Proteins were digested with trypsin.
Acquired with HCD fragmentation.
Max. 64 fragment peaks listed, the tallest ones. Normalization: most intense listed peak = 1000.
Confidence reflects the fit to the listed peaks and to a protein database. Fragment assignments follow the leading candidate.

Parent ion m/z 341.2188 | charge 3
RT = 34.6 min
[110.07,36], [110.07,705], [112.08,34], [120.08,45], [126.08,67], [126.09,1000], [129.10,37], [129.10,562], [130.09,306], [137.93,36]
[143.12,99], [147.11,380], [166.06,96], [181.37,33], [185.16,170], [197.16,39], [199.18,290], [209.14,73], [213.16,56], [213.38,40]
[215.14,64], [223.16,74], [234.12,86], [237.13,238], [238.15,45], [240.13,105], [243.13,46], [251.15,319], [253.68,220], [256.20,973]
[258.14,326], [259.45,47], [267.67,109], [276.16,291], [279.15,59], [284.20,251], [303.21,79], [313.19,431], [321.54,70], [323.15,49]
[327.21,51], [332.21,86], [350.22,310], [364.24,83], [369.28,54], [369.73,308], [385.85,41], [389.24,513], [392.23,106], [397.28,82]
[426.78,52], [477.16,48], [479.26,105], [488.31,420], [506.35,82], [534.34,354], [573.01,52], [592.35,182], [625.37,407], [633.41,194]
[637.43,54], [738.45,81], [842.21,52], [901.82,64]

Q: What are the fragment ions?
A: 110.07 = Imm-H | 129.10 = y_1-H2O | 130.09 = y_1-NH3 | 143.12 = a_1 | 147.11 = y_1 | 185.16 = int. VL-CO | 209.14 = int. HV-CO | 213.16 = int. VL | 215.14 = int. LE-CO | 223.16 = int. IH-CO | 237.13 = int. HV | 243.13 = int. LE | 251.15 = int. IH | 256.20 = a_2 | 258.14 = y_2-H2O | 267.67 = b_4++ | 276.16 = y_2 | 284.20 = b_2 | 313.19 = y_5++ | 350.22 = int. IHV | 364.24 = int. IIH | 369.28 = a_3 | 369.73 = y_6++ | 389.24 = y_3 | 397.28 = b_3 | 479.26 = int. HVLE | 488.31 = y_4 | 506.35 = a_4 | 534.34 = b_4 | 625.37 = y_5 | 633.41 = b_5 | 738.45 = y_6

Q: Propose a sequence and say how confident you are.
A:
* [Acetyl]-KIIHVLEK (good)